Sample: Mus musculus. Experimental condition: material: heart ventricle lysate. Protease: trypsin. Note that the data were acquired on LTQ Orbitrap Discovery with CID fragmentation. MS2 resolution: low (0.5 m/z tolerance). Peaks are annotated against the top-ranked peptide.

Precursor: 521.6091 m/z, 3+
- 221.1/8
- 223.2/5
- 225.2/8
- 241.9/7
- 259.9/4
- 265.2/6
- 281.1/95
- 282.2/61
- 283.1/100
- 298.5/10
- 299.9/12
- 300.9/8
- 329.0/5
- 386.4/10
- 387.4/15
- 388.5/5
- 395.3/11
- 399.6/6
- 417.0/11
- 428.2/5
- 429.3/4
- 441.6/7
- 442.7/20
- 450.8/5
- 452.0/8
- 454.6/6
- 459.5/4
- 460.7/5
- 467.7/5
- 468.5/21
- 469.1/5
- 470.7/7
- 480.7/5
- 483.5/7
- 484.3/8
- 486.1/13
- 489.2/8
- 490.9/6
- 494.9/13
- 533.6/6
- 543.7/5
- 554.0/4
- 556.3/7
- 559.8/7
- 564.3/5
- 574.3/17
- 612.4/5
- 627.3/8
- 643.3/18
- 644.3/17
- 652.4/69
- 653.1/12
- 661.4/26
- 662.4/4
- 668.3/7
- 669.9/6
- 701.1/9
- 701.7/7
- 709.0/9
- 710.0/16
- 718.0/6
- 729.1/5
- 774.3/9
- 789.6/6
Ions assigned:
y(7)-H2O++	386.4
y(7)++	395.3
b(8)-H2O++	442.7
y(5)	574.3
b(6)-H2O	627.3
y(12)++ or b(12)++	652.4
y(6)	661.4
y(6) iso1	662.4
b(13)++	709.0
y(13)++	710.0
b(7)	774.3
y(7)	789.6
Match: [+57.0215]-SDGKISEQSDAKLK (fairly confident)
Modifications: carbamidomethylation on the N-terminus; Chemical formula: C64H111N19O26; Calculated monoisotopic mass: 1561.7948 Da; Precursor mass error: +6.8 ppm; Neutral mass: 1561.805 Da; Stretches of unproven order: D2-E7, D10-L13